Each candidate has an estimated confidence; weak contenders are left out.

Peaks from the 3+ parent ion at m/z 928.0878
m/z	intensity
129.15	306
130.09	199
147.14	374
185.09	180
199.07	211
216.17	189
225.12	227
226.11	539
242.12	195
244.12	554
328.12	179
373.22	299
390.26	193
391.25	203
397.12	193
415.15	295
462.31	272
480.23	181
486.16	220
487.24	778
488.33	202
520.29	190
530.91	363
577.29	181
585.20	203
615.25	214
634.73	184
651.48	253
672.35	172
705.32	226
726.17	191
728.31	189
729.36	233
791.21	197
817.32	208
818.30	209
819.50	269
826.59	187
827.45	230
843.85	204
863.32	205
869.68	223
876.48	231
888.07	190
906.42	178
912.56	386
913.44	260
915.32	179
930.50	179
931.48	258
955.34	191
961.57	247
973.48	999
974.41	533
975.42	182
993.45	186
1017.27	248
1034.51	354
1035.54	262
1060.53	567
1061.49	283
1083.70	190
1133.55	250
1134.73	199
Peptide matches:
- ENFQDQVHISES[Phospho]DISPGNKDESVK | 0.70
- ENFQDQVHIS[Phospho]ESDISPGNKDESVK | 0.20
- ENFQDQVHISESDIS[Phospho]PGNKDESVK | 0.05
Protein: Pheromone-regulated membrane protein 5 (PRM5, P40476) | Taxon: Saccharomyces cerevisiae | Observed mass: 2781.242 Da
Fragment matches (top candidate):
147.14 → y1
462.31 → y4
577.29 → y5
705.32 → y6
819.50 → y7
876.48 → y8
973.48 → y9
487.24 → y9++
1060.53 → y10
530.91 → y10++
728.31 → y13++
486.16 → y13+++
961.57 → y17++
244.12 → b2
391.25 → b3
129.15 → y1-H2O
912.56 → y17-H3PO4++
1083.70 → y20-H3PO4++
226.11 → b2-H2O
373.22 → b3-H2O
216.17 → a2
974.41 → y9 13C
1061.49 → y10 13C

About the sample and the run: The sample under study is from Saccharomyces cerevisiae. Proteins were digested with trypsin. Acquisition was done on Orbitrap Fusion Lumos. Fragment tolerance: 0.5 m/z.